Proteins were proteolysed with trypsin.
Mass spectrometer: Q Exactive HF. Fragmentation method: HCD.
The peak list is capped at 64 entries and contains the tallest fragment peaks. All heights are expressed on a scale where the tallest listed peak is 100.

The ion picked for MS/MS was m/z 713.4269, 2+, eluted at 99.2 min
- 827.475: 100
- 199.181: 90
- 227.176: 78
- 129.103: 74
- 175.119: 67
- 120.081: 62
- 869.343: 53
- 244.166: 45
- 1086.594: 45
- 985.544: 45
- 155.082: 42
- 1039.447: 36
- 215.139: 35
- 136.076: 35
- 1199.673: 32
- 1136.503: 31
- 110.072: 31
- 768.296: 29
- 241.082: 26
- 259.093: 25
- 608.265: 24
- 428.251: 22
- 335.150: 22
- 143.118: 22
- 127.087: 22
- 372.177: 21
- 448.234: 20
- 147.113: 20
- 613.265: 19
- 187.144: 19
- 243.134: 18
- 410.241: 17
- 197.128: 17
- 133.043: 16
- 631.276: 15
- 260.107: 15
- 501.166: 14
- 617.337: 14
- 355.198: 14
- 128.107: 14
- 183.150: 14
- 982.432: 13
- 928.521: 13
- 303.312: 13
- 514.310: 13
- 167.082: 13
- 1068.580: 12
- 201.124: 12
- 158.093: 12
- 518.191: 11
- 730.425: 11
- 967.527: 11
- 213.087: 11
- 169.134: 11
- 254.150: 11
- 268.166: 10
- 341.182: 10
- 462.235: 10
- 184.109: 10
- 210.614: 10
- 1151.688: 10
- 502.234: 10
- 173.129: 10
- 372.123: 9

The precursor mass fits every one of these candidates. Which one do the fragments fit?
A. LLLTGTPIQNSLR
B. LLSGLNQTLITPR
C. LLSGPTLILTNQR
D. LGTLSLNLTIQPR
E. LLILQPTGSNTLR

Option A: LLLTGTPIQNSLR. Matching the b and y ions to the spectrum gives 9 for A, 4 for B, 3 for C, 1 for D and 4 for E.

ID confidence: 0.99
Labelled peaks: 158.093 = y1-NH3; 175.119 = y1; 199.181 = a2; 227.176 = b2; 617.337 = y5; 730.425 = y6; 827.475 = y7; 928.521 = y8; 967.527 = y9-H2O; 985.544 = y9; 1068.580 = y10-H2O; 1086.594 = y10; 1199.673 = y11